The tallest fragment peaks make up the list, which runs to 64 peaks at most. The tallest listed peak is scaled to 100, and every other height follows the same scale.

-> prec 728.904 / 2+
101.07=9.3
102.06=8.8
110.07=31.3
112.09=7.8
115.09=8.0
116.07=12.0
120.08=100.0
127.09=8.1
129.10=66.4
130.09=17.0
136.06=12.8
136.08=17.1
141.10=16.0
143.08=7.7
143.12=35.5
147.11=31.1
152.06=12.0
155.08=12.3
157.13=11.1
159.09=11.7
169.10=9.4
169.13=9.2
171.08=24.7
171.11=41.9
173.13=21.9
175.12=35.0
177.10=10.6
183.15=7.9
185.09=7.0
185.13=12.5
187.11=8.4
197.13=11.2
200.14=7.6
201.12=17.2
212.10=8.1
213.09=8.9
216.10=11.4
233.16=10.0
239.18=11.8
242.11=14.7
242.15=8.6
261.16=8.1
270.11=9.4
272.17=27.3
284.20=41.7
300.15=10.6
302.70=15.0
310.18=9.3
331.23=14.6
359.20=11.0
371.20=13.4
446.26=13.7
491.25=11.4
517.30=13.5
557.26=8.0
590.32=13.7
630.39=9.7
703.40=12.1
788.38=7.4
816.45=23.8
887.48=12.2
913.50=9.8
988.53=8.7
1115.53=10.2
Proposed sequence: GLLANTAGELADAIK
Certainty: near certain, 99%
Modifications: none; Formula: C63H109N17O22; Explained intensity: 35%; Backbone bonds with an ion: 10 of 14; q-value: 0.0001; Protein match: Pyruvate decarboxylase (cfp, P33287); Position in protein: 509-523; Species: Neurospora crassa; Precursor neutral mass: 1455.793 Da; Order not shown by the fragments: G1-L2, A4-N5, G8-E9, A13-I14
Annotated peaks:
101.07=9.3 = unknown
102.06=8.8 = imm(E)
110.07=31.3 = unknown
112.09=7.8 = unknown
115.09=8.0 = unknown
116.07=12.0 = unknown
120.08=100.0 = unknown
127.09=8.1 = unknown
129.10=66.4 = y1-H2O
130.09=17.0 = y1-NH3
136.06=12.8 = unknown
136.08=17.1 = unknown
141.10=16.0 = unknown
143.08=7.7 = unknown
143.12=35.5 = a2
147.11=31.1 = y1
152.06=12.0 = unknown
155.08=12.3 = unknown
157.13=11.1 = unknown
159.09=11.7 = unknown
169.10=9.4 = unknown
169.13=9.2 = unknown
171.08=24.7 = unknown
171.11=41.9 = b2
173.13=21.9 = unknown
175.12=35.0 = unknown
177.10=10.6 = unknown
183.15=7.9 = unknown
185.09=7.0 = unknown
185.13=12.5 = unknown
187.11=8.4 = unknown
197.13=11.2 = unknown
200.14=7.6 = unknown
201.12=17.2 = unknown
212.10=8.1 = unknown
213.09=8.9 = unknown
216.10=11.4 = unknown
233.16=10.0 = unknown
239.18=11.8 = unknown
242.11=14.7 = unknown
242.15=8.6 = unknown
261.16=8.1 = unknown
270.11=9.4 = unknown
272.17=27.3 = unknown
284.20=41.7 = b3
300.15=10.6 = int. GEL
302.70=15.0 = unknown
310.18=9.3 = unknown
331.23=14.6 = y3
359.20=11.0 = unknown
371.20=13.4 = int. AGEL
446.26=13.7 = y4
491.25=11.4 = unknown
517.30=13.5 = y5
557.26=8.0 = unknown
590.32=13.7 = unknown
630.39=9.7 = y6
703.40=12.1 = unknown
788.38=7.4 = unknown
816.45=23.8 = y8
887.48=12.2 = y9
913.50=9.8 = unknown
988.53=8.7 = y10
1115.53=10.2 = unknown

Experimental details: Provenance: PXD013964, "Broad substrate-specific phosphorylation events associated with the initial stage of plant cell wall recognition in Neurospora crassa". The sample analysed here came from Neurospora crassa. Mycelia lysed, reduced, alkylated, trypsin digested, C18 desalted; 200 µg peptides enriched for phosphopeptides by Fe3+-NTA IMAC; label-free LC-MS/MS on Q Exactive (HF) for global and phospho-proteome. Recorded for this sample: strain: FGSC 2489; genotype: wild type; medium: Vogel's salts, pre-grown on 2% sucrose; treatment: D-glucose; dose: 2 mM; time: 2 minute; extract: IMAC phosphopeptide enrichment. Peptides were generated by digestion with trypsin.